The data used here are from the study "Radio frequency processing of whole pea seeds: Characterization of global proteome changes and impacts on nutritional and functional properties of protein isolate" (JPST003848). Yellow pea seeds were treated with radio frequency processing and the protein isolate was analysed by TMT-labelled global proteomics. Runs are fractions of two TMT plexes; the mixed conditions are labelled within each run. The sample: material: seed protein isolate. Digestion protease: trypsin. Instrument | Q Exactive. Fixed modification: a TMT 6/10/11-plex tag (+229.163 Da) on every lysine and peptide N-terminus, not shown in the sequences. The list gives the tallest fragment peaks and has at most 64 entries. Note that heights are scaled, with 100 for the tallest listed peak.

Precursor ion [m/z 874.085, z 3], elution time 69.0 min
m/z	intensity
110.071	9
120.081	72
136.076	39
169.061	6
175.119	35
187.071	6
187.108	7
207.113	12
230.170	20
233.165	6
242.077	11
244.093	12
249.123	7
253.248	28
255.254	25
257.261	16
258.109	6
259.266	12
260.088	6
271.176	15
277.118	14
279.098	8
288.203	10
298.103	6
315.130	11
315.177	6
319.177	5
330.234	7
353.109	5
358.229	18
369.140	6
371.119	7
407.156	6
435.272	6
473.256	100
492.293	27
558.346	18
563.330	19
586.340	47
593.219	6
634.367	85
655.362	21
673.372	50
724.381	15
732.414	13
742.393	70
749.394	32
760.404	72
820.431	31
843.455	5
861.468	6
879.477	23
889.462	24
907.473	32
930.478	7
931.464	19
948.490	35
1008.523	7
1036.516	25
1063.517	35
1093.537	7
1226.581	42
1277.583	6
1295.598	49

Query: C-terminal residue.
Arginine, R.

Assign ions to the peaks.
y1+ +R at 175.119; y2+ +I at 288.203; y3+ +F at 435.272; y4+ +G at 492.293; y5+ +A at 563.330; y6+ +A at 634.367; y7+ +D at 749.394; y8+ +A at 820.431; y9+ +Q at 948.490; y10+ +D at 1063.517; y11+ +Y at 1226.581; b1+ +Q at 358.229; b2+ +D at 473.256; b3+ +I at 586.340; b4+ +S at 673.372; b5+ +S at 760.404; b6+ +F at 907.473; b7+ +E at 1036.516; b8+ +G at 1093.537; b10+ +SD at 1295.598; y2-NH3+ at 271.176; y9-H2O+ at 930.478; y9-NH3+ at 931.464; b4-H2O+ at 655.362; b5-H2O+ at 742.393; b6-H2O+ at 889.462; b10-H2O+ at 1277.583; a1+ at 330.234; a3+ at 558.346; a5+ at 732.414; a6+ at 879.477; a7+ at 1008.523; int EG-H2O at 169.061; int EG at 187.071; int GSD-H2O at 242.077; int DQ at 244.093; int FE-CO at 249.123; int ADA at 258.109; int GSD at 260.088; int FE at 277.118; int YD at 279.098; int DQA at 315.130; int YDQ at 407.156; imm. F at 120.081; imm. Y at 136.076; tag ion at 230.170

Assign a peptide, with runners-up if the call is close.
#1 QDISSFEGSDVYDQADAAGFIR [99%]

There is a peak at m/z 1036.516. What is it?
The peak at m/z 1036.516 is b7+: the first 7 residues (QDISSFE), charge 1+.

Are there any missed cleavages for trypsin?
Zero.

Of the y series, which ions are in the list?
y1, y2, y3, y4, y5, y6, y7, y8, y9, y10 and y11.